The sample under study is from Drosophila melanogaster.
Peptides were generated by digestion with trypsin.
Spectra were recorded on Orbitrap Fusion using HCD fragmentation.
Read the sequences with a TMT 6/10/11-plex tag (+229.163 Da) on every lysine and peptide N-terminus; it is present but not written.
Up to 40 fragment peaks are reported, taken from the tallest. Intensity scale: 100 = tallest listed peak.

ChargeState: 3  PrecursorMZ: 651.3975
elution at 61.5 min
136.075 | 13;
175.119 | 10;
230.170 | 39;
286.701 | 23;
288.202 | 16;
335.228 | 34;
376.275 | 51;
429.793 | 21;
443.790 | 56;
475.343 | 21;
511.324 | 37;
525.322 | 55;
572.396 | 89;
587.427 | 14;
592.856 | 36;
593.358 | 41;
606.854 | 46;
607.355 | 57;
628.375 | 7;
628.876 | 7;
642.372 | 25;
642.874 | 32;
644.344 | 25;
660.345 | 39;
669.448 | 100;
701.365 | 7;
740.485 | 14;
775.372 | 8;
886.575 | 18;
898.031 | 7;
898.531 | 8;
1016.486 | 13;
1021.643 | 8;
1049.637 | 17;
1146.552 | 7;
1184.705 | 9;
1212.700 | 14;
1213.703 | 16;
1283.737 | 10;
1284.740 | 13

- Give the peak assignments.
  376.275 y1, 475.343 y2, 572.396 y3, 286.701 y3++, 669.448 y4, 335.228 y4++, 740.485 y5, 587.427 b1, 886.575 b4, 443.790 b4++, 1049.637 b5, 525.322 b5++, 1212.700 b6, 606.854 b6++, 1283.737 b7, 642.372 b7++, 1021.643 a5, 1184.705 a6, 136.075 Imm-Y, 230.170 tag ion, 607.355 b6++ 13C, 642.874 b7++ 13C, 1213.703 b6 13C, 1284.740 b7 13C

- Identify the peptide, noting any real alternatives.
  KIGEYYAPPVK
Certainty: 99%

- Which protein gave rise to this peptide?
  Nervana 3, isoform E (nrv3, M9PDX8), residues 5 to 15.

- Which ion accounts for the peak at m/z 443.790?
  Ion b4++ is the peak at m/z 443.790: the first 4 residues (KIGE), charge 2+.

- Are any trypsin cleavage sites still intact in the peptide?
  Missed after K1; count 1.